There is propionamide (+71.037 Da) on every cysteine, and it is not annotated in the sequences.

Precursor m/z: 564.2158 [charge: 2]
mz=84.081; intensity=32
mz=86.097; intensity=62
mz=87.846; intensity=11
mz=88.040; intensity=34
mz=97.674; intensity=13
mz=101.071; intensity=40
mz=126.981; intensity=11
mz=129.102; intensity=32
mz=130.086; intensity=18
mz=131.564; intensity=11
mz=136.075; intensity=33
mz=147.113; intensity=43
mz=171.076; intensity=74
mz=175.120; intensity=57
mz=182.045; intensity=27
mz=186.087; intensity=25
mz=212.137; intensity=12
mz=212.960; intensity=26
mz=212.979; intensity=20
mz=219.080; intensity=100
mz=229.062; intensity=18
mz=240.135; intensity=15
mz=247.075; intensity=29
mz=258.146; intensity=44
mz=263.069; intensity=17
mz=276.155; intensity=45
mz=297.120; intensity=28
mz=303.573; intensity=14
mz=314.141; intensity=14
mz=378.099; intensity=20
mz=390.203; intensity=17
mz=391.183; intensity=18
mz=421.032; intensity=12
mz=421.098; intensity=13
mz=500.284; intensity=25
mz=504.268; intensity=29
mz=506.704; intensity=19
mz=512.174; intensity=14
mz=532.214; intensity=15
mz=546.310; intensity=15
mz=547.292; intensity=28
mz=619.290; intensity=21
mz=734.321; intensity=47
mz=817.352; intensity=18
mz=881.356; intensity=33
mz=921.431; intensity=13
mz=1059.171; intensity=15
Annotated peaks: 147.113 y1 | 276.155 y2 | 391.183 y3 | 504.268 y4 | 619.290 y5 | 734.321 y6 | 881.356 y7 | 506.704 y8^2+ | 247.075 b2 | 129.102 y1-H2O | 130.086 y1-NH3 | 258.146 y2-H2O | 229.062 b2-H2O | 88.040 a1 | 219.080 a2 | 532.214 p-CH4SO^2+ | 263.069 internal M(+15.99)N(+0.98) | 378.099 internal M(+15.99)N(+0.98)D | 84.081 immonium K-NH3 | 86.097 immonium L/I
Peptide candidates: {"DMM(+15.99)N(+0.98)DIDEK": "very strong, 99%"}
PTMs: oxidation on M3 and deamidation on N4
Molecular formula: C43H70N10O21S2
Precursor mass error: +1.1 ppm
Bonds covered: 8 of 8
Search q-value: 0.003
Order not fixed by the main ion series: none

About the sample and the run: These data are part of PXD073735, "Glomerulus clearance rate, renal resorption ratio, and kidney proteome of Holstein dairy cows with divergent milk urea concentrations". The sample under study is from Bos taurus. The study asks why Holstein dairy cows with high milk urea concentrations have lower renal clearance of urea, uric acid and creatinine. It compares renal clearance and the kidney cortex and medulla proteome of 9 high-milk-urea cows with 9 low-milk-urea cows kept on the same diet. The protein sample was treated with trypsin for digestion. Measured on Q Exactive HF.